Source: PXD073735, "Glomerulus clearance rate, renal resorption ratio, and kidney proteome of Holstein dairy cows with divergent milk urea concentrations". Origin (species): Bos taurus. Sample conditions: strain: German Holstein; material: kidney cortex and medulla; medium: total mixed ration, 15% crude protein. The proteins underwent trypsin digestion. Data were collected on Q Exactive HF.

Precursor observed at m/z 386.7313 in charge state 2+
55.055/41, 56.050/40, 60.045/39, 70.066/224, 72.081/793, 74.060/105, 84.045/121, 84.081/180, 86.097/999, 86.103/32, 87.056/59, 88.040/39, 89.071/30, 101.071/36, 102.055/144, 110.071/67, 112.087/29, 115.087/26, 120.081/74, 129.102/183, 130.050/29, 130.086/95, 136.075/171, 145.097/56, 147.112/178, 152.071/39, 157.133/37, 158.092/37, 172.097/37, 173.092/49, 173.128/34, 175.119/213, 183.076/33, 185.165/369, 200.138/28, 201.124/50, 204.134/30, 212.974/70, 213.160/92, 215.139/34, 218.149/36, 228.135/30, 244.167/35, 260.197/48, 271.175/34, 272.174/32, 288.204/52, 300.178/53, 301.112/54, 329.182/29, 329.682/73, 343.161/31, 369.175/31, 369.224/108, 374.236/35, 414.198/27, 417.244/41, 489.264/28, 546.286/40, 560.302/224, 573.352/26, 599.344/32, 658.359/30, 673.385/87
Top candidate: VLADNLK
Posterior probability: 99%
PTMs: none; Formula: C34H61N9O11; Precursor error: -1.3 ppm; Matched intensity: 58%; Bond coverage: 6 of 6; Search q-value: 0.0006; Residues whose order the peaks leave open: none
Peak identities:
72.081	imm(V)
84.081	imm(K-NH3)
86.097	imm(L/I)
87.056	imm(N)
88.040	imm(D)
129.102	y1-H2O
130.086	y1-NH3
147.112	y1
185.165	a2
200.138	int NL-CO
213.160	b2
228.135	int NL
260.197	y2
301.112	int ADN
343.161	int DNL
374.236	y3
414.198	int LADN
489.264	y4
560.302	y5
673.385	y6